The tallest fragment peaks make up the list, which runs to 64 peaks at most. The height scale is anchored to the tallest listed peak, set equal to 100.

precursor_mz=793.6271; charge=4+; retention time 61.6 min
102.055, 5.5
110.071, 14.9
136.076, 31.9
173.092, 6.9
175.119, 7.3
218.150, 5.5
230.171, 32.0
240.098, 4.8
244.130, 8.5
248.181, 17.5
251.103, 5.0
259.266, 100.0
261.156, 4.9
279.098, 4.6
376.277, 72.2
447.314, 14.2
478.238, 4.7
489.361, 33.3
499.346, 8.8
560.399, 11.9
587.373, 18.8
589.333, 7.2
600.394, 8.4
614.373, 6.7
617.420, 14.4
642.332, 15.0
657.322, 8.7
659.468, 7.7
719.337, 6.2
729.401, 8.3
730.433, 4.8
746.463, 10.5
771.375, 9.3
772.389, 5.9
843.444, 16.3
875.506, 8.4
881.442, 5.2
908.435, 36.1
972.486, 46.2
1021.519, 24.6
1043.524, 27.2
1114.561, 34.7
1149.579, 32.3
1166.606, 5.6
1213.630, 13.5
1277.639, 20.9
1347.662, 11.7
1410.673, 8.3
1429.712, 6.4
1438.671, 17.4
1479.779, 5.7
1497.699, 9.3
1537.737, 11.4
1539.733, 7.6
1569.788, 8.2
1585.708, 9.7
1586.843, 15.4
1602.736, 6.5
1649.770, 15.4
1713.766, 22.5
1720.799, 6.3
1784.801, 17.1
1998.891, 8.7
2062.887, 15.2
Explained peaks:
ion	m/z
y1	376.28
y2	489.36
y3	617.42
y4	746.46
y5	875.51
b8	1166.61
y3-NH3	600.39
b4-NH3	642.33
b5-NH3	771.38
b6-NH3	908.44
b7-NH3	1021.52
b8-NH3	1149.58
b9-NH3	1277.64
b10-NH3²⁺	719.34
internal YD-CO	251.10
internal YD	279.10
immonium E	102.06
immonium H	110.07
immonium Y	136.08
tag ion	230.17
Assignment: [TMT6plex]-QSVDEHLQQC[Carbamidomethyl]MQAYDYAEEQLK[TMT6plex]
P(correct): 90%
Close rivals: none found
Modified residues: a TMT 6/10/11-plex tag on the N-terminus, carbamidomethylation on C10 and a TMT 6/10/11-plex tag on K22
Elemental formula: C130[13C]8H213N33[15N]2O46S2
Theoretical neutral mass: 3170.5054 Da
Mass error: -8.2 ppm
Explained intensity: 39%
Bond coverage: 6 of 21
Protein match: Uncharacterized protein YtzC (ytzC, O32073)
Position in protein: 5-26
Taxon: Bacillus subtilis
Order not fixed by the main ion series: Q1-Q8, Q9-A17

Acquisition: The sample analysed here came from Bacillus subtilis PY79. Sample details: strain: PY79; material: mature spores; extract: high pH reversed-phase peptide fraction; fraction: 1. Proteolysis was carried out with trypsin. Spectra were acquired on Orbitrap Fusion.